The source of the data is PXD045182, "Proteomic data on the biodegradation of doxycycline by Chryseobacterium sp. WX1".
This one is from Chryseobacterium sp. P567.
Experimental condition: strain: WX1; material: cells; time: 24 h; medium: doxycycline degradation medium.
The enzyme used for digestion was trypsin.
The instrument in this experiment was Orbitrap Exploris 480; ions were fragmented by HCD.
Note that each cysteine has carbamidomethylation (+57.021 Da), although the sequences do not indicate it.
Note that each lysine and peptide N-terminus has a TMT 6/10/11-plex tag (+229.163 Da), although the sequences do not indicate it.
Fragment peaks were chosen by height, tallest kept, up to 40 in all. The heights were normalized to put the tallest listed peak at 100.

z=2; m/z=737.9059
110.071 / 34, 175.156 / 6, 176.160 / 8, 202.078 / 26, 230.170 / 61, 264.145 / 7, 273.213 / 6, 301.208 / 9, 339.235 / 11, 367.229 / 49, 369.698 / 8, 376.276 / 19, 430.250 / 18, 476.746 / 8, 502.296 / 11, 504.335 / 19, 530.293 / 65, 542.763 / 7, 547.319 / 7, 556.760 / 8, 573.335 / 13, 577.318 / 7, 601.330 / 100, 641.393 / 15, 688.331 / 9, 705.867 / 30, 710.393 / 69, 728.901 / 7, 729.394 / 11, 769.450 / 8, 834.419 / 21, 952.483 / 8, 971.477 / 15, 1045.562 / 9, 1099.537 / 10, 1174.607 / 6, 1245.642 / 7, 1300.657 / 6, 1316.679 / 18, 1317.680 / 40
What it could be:
1. AEFEQHQK (0.99)
Modifications: only the fixed ones | Chemical formula: C60[13C]8H105N15[15N]2O19 | Monoisotopic mass: 1473.7982 Da | Precursor error: -0.6 ppm | Explained intensity: 35% | Backbone bonds with an ion: 7 of 7
Ion assignments: immonium H at 110.071 | cleaved tag at 230.170 | a_1 at 273.213 | b_1 at 301.208 | y_1 at 376.276 | b_2 at 430.250 | y_2 at 504.335 | b_3 at 577.318 | y_3 at 641.393 | prec-H2O++ at 728.901 | prec-NH3++ at 729.394 | y_4 at 769.450 | b_5 at 834.419 | b_6 at 971.477 | y_6 at 1045.562 | b_7 at 1099.537 | y_7 at 1174.607